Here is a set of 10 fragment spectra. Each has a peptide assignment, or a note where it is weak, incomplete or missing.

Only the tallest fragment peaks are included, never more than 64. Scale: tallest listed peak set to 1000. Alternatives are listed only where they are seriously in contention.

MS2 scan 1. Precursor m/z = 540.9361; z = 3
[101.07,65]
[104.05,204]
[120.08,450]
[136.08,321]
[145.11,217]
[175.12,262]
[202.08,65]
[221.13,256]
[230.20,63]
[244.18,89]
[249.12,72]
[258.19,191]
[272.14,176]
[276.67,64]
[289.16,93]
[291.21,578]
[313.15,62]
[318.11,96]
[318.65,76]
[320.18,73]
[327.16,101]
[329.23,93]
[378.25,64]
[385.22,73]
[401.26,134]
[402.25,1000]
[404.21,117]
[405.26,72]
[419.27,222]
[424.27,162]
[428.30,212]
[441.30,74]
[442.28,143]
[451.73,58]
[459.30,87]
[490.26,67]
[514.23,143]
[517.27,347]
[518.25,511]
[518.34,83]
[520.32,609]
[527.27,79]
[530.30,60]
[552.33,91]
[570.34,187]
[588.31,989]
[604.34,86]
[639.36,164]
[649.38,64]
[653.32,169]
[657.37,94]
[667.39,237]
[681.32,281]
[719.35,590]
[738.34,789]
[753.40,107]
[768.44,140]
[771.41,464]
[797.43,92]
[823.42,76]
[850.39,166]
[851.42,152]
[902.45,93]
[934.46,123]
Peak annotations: 402.25 (y3), 588.31 (y5), 719.35 (y6), 771.41 (b6), 517.27 (y4), 175.12 (y1), 145.11 (whole tag), 104.05 (M immonium), 258.19 (b1), 570.34 (b4), 272.14 (y2-NH3), 850.39 (y7), 639.36 (b5-H2O), 424.27 (b3-H2O), 442.28 (b3), 514.23 (int. PSQSN), 753.40 (b6-H2O), 318.11 (int. MAD), 657.37 (b5), 902.45 (b7), 289.16 (y2), 552.33 (b4-H2O), 385.22 (y3-NH3), 101.07 (Q immonium), 202.08 (int. SN), 230.20 (a1), 313.15 (int. PSQ)
Best hit: [+144.1021]-LPSQSNMMADINR, 99%
Modifications: an iTRAQ 4-plex tag on the N-terminus

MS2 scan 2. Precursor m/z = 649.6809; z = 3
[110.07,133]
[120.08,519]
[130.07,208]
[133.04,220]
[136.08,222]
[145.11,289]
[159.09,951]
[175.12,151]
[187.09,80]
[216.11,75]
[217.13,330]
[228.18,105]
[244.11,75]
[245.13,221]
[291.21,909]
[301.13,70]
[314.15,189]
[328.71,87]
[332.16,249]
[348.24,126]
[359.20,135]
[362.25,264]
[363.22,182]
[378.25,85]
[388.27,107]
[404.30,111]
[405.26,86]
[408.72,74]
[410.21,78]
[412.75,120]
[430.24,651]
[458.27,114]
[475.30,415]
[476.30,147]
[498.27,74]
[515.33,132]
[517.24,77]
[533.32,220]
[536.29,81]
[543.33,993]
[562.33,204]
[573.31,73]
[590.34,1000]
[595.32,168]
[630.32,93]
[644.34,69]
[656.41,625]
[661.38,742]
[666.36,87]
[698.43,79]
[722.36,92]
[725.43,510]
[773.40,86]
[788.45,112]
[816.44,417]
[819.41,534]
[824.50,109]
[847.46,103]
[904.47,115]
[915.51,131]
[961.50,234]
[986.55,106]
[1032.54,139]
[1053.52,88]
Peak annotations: 590.34 (y5), 543.33 (b4), 159.09 (W immonium), 291.21 (y1), 661.38 (y6), 430.24 (b3), 656.41 (b5), 816.44 (b6), 145.11 (whole tag), 362.25 (y2), 961.50 (y9), 533.32 (y4), 133.04 (C(cam) immonium), 476.30 (y3), 1032.54 (y10), 359.20 (b2), 515.33 (a4), 915.51 (b7), 904.47 (y8), 788.45 (a6), 986.55 (b8), 847.46 (y7), 216.11 (int. GW-CO), 244.11 (int. GW), 573.31 (y5-NH3), 301.13 (int. GGW), 644.34 (y6-NH3)
Best hit: [+144.1021]-VDAILC[+57.0215]VAGGWAGGNAK[+144.1021], 99%
Modifications: an iTRAQ 4-plex tag on the N-terminus, carbamidomethylation on C6 and an iTRAQ 4-plex tag on K17

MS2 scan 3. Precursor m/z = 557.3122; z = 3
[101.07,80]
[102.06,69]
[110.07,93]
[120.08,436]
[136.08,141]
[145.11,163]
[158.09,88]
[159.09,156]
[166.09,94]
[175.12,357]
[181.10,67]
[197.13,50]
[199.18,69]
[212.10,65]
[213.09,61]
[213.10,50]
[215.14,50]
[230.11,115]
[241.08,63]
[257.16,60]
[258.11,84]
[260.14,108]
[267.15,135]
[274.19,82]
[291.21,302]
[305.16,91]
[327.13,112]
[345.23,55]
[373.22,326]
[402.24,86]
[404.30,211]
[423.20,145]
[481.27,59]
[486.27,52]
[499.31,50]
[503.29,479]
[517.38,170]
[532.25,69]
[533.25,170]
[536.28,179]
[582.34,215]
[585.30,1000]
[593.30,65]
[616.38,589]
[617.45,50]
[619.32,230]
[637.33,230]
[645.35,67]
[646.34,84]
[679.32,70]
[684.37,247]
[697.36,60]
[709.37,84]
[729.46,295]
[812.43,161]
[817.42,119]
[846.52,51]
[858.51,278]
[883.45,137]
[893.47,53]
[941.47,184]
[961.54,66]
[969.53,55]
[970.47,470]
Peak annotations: 585.30 (b4), 616.38 (y5), 503.29 (y4), 175.12 (y1), 373.22 (b2), 729.46 (y6), 858.51 (y7), 684.37 (b5), 941.47 (b7), 145.11 (whole tag), 812.43 (b6), 230.11 (int. TQ), 260.14 (b1), 158.09 (y1-NH3), 402.24 (y3), 258.11 (int. QE), 274.19 (y2), 101.07 (Q immonium), 102.06 (E immonium), 212.10 (int. TQ-H2O), 213.09 (int. PD), 257.16 (y2-NH3), 969.53 (y8-NH3), 345.23 (a2), 197.13 (int. IT-H2O), 215.14 (int. IT)
Best hit: [+144.1021]-DLPDVQELITQVR, 99%
Modifications: an iTRAQ 4-plex tag on the N-terminus

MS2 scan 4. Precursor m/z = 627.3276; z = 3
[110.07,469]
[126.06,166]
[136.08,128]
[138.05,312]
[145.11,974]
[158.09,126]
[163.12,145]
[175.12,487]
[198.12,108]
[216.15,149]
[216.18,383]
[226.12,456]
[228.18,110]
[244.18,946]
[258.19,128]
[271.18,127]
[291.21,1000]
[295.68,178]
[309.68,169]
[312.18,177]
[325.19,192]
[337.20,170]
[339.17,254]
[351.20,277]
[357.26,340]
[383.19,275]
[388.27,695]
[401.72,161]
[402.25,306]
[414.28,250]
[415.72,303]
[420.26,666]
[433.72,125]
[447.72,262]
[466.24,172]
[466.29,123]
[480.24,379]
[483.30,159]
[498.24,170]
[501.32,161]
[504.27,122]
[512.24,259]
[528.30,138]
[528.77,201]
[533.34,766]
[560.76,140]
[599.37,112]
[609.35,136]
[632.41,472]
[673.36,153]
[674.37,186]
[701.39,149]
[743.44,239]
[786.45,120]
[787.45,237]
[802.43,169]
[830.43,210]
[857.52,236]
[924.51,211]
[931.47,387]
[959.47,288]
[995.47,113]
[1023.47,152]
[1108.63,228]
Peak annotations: 291.21 (y1), 145.11 (whole tag), 533.34 (y3), 420.26 (y2), 632.41 (y4), 402.25 (y2-H2O), 959.47 (b7-CH4SO), 383.19 (b5^2), 447.72 (b6^2), 512.24 (b7^2), 743.44 (y5-NH3), 857.52 (y6), 830.43 (b6-CH4SO), 325.19 (int. PQV), 309.68 (b4^2), 1023.47 (b7), 701.39 (b5-CH4SO), 560.76 (b8^2), 136.08 (Y immonium), 504.27 (b3-NH3), 995.47 (a7)
Best hit: [+144.1021]-RYGPM[+15.9949]EEPQVIEK[+144.1021], 90%
Modifications: an iTRAQ 4-plex tag on the N-terminus, oxidation on M5 and an iTRAQ 4-plex tag on K13

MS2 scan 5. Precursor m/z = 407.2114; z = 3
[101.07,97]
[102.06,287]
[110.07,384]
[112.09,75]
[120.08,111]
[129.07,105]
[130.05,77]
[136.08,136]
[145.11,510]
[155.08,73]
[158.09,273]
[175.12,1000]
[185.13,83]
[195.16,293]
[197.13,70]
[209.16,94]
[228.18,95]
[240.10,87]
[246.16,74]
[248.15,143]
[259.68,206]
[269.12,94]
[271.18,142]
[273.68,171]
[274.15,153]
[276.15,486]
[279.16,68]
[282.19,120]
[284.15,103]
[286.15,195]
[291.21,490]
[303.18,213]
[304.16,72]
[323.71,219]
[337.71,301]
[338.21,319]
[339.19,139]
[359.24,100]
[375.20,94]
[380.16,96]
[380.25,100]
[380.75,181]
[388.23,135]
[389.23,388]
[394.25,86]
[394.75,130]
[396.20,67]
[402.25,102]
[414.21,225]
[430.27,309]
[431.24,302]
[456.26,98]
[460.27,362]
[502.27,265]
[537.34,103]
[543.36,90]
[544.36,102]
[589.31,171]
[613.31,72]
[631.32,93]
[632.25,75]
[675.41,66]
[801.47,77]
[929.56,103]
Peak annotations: 175.12 (y1), 145.11 (whole tag), 276.15 (b1), 389.23 (b2), 460.27 (b3), 431.24 (y3), 102.06 (E immonium), 158.09 (y1-NH3), 502.27 (y4), 414.21 (y3-NH3), 303.18 (y2), 286.15 (y2-NH3), 589.31 (b4), 248.15 (a1), 101.07 (Q immonium), 631.32 (y5), 112.09 (R-NH3 immonium), 613.31 (y5-H2O)
Best hit: [+144.1021]-MIAEEAQQR, 99%
Modifications: an iTRAQ 4-plex tag on the N-terminus

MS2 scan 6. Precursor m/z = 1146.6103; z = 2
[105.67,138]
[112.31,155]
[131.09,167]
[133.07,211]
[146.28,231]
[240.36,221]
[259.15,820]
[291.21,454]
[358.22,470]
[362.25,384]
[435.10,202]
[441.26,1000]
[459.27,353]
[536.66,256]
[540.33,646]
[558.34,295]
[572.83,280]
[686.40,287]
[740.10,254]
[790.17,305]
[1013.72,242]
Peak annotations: 441.26 (b3-H2O), 259.15 (b1), 540.33 (b4-H2O), 358.22 (b2), 291.21 (y1), 362.25 (y2), 459.27 (b3), 558.34 (b4), 686.40 (b5)
Best hit: [+144.1021]-NVTVQPDDPISFMQLTAK[+144.1021], 90%
Modifications: an iTRAQ 4-plex tag on the N-terminus and an iTRAQ 4-plex tag on K18

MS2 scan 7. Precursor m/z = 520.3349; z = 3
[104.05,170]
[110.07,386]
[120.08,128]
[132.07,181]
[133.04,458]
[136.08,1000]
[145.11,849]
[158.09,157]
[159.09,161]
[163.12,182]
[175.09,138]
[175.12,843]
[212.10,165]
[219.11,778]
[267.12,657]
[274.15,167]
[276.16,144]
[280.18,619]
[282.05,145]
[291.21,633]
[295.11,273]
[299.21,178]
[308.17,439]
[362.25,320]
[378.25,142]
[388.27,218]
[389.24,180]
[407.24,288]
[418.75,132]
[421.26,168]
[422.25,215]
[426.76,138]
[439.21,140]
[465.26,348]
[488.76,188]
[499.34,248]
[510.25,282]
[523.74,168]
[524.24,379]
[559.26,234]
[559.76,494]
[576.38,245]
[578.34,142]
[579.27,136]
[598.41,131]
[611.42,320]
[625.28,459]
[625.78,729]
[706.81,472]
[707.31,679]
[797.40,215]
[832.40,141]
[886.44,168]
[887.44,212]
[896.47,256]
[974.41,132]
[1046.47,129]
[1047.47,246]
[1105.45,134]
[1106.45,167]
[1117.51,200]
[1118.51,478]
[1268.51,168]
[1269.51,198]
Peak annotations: 145.11 (whole tag), 291.21 (y1), 280.18 (y4-NH3^2), 362.25 (y2), 576.38 (y4), 426.76 (b7-H2O^2), 598.41 (b4)
Best hit: [+144.1021]-RIIAANSITLAK[+144.1021], 90%
Modifications: an iTRAQ 4-plex tag on the N-terminus and an iTRAQ 4-plex tag on K12

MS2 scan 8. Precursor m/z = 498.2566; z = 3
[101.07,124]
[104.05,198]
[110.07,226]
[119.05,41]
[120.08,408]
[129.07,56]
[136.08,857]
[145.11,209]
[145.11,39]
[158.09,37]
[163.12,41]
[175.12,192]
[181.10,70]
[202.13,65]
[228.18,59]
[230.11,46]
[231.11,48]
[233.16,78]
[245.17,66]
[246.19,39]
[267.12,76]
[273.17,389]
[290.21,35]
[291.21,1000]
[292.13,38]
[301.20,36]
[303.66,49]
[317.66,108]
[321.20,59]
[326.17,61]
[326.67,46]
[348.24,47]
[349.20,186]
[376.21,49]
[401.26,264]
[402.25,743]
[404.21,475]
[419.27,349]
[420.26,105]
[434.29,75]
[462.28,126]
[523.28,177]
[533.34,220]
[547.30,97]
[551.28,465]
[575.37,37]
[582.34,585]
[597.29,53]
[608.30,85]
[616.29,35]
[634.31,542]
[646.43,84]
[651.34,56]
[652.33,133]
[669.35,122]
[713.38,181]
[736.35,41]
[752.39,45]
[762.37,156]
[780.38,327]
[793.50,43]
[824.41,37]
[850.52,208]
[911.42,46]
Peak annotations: 291.21 (y1), 136.08 (Y immonium), 402.25 (y2-NH3), 582.34 (y3), 634.31 (b4-H2O), 404.21 (b2), 551.28 (b3), 120.08 (F immonium), 273.17 (b1), 419.27 (y2), 780.38 (b5), 401.26 (y2-H2O), 145.11 (whole tag), 104.05 (M immonium), 713.38 (y4), 523.28 (a3), 762.37 (b5-H2O), 652.33 (b4), 101.07 (Q immonium), 245.17 (a1), 376.21 (a2), 230.11 (int. TQ), 911.42 (b6), 752.39 (a5), 292.13 (int. YQ), 824.41 (y5-NH3)
Best hit: [+144.1021]-QMFTQMYQK[+144.1021], 99%
Modifications: an iTRAQ 4-plex tag on the N-terminus and an iTRAQ 4-plex tag on K9

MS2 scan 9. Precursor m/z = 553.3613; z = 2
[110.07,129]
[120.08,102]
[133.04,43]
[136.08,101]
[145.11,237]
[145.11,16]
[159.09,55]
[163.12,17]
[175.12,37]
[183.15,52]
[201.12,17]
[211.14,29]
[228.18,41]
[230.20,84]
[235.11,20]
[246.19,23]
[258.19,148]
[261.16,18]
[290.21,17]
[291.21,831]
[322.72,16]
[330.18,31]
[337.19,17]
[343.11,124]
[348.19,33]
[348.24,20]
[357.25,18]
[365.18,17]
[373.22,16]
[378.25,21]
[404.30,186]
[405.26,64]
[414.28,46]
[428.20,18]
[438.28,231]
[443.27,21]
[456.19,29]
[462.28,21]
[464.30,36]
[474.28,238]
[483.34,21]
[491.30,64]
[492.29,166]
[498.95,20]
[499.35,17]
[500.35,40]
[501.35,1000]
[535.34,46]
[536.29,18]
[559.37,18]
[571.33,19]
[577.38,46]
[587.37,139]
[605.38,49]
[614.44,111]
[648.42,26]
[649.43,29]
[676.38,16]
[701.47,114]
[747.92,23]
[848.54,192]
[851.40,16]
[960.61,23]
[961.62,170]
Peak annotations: 501.35 (y3), 291.21 (y1), 474.28 (b3-H2O), 145.11 (whole tag), 848.54 (y6), 492.29 (b3), 258.19 (b1), 587.37 (b4-H2O), 614.44 (y4), 120.08 (F immonium), 230.20 (a1), 183.15 (int. LP-CO), 605.38 (b4), 577.38 (a4), 464.30 (a3), 348.19 (int. SFI), 330.18 (int. SFI-H2O), 211.14 (int. LP), 483.34 (y3-H2O), 235.11 (int. SF), 261.16 (int. FI)
Best hit: [+144.1021]-LSFILPK[+144.1021], 60%; or none of these, 40%

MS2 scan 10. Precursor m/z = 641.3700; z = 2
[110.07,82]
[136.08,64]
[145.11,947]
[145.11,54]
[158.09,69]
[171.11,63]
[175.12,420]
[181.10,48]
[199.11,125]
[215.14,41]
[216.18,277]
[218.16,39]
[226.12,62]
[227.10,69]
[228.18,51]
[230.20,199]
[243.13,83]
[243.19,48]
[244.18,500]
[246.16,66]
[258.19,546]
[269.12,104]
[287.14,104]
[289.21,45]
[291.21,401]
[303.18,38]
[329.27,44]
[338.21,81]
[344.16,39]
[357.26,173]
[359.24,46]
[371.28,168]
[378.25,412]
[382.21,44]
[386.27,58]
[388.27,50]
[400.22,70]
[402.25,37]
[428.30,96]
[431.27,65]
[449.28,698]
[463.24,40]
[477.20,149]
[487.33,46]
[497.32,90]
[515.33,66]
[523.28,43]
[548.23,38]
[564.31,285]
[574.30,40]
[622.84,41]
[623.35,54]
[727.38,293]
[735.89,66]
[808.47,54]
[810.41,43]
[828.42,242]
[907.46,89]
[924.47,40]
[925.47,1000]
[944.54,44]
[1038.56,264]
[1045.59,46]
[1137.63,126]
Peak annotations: 925.47 (y7), 145.11 (whole tag), 449.28 (y3), 244.18 (b1), 378.25 (y2), 291.21 (y1), 727.38 (y5), 564.31 (y4), 216.18 (a1), 1038.56 (y8), 828.42 (y6), 357.26 (b2), 477.20 (int. PTYD), 199.11 (int. PT), 907.46 (y7-H2O), 431.27 (y3-H2O), 136.08 (Y immonium), 171.11 (int. PT-CO), 181.10 (int. PT-H2O), 329.27 (a2), 810.41 (y6-H2O), 463.24 (y7^2), 548.23 (int. PTYDA)
Best hit: [+144.1021]-VLPTYDASK[+144.1021], 99%
Modifications: an iTRAQ 4-plex tag on the N-terminus and an iTRAQ 4-plex tag on K9

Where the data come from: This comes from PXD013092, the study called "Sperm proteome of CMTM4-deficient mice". In terms of species, the sample is from Mus musculus. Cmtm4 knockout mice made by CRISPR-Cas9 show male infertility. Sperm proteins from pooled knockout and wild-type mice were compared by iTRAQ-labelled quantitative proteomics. Conditions of this sample: material: sperm; itraq mix: Cmtm4 knockout and wild type. Proteins were proteolysed with trypsin. The experiment used Q Exactive as its mass spectrometer.